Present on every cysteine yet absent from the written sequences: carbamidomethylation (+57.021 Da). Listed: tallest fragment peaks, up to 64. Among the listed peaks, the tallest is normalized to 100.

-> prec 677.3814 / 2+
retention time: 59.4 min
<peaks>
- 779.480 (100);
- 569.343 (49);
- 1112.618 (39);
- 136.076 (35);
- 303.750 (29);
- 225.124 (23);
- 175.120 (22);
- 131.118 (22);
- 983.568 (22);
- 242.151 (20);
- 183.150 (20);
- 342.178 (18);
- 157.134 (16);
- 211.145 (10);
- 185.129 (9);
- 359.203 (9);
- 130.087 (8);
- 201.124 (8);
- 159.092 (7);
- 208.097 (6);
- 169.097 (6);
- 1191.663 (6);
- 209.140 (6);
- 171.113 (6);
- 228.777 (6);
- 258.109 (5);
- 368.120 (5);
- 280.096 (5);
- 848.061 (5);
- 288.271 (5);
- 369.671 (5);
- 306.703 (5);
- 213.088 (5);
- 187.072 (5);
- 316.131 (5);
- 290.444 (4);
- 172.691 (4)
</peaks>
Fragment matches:
m/z 175.120: y1
m/z 359.203: y3
m/z 569.343: y5
m/z 779.480: y7
m/z 983.568: y9
m/z 1112.618: y10
m/z 242.151: b2
m/z 342.178: y3-NH3
m/z 225.124: b2-NH3
m/z 183.150: internal PL-CO
m/z 187.072: internal EG
m/z 211.145: internal PL
m/z 258.109: internal QE
What it could be:
1. LQEGFPLPLPSR | 99%
Modifications: none
Formula: C63H100N16O17
Theoretical neutral mass: 1352.7452 Da
Protein match: Bactericidal permeability-increasing protein (BPI, A0A3Q2KYS2)
Protein positions: 448-459
Protein's organism: Equus caballus
Measured neutral mass: 1352.748 Da
Residues the ladder does not order: L1-Q2, G4-F5, P6-L7, P8-L9, P10-S11

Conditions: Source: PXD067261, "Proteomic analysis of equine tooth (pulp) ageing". Derived from Equus caballus. Label-free proteomics of horse cheek tooth dental pulp to characterise protein changes with ageing and dental disease. Teeth came from mature adult, old healthy and diseased (apical infection) horses, with old healthy teeth as age-matched controls for disease. Sample conditions: material: dental pulp of cheek tooth; extract: guanidine hydrochloride extract. Enzymatic digestion was performed using trypsin. Instrument for these spectra: Q Exactive HF.